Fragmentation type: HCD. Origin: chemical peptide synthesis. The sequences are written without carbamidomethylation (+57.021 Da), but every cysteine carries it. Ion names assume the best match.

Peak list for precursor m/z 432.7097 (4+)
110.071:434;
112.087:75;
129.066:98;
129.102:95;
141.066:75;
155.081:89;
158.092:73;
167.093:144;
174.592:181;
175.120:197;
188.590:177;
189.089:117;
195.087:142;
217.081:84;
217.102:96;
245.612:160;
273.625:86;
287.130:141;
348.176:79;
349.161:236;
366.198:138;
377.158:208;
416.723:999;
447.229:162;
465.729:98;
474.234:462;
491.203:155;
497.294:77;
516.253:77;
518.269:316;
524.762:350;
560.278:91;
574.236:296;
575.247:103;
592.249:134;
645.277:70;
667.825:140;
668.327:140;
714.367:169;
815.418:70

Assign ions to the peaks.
{"175.120": "y(1) +R", "447.229": "y(5)", "518.269": "y(6) +A", "366.198": "y(8)++ +GR", "416.723": "y(9)++ +T", "474.234": "y(10)++ +D", "524.762": "y(11)++ +T", "560.278": "y(12)++ +A", "667.825": "y(15)++ +GGT", "158.092": "y(1)-NH3", "714.367": "y(8)-NH3", "815.418": "y(9)-NH3", "465.729": "y(10)-NH3++", "516.253": "y(11)-NH3++", "377.158": "b(4)-NH3", "188.590": "b(4)-H2O++", "217.102": "b(5)-H2O++", "491.203": "b(6)-NH3", "245.612": "b(6)-H2O++", "592.249": "b(7)-NH3", "129.066": "internal AG", "167.093": "internal GH-CO", "189.089": "internal TD-CO", "195.087": "internal GH", "217.081": "internal TD", "110.071": "imm(H)", "112.087": "imm(R-NH3)", "668.327": "y(15)++ isotope"}

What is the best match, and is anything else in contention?
QAGHGGTATDTGRAGSGAR
Confidence: confident

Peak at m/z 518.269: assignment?
That's y(6) at m/z 518.269, in other words the last 6 residues (AGSGAR), charge 1+.

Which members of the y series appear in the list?
y1, y5, y6, y8, y9, y10, y11, y12 and y15.

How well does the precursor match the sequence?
+0.1 ppm, based on a calculated m/z of 432.7097.

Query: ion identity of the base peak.
m/z: 416.723 | Ion: y(9)++ | Description: the last 9 residues (TGRAGSGAR), charge 2+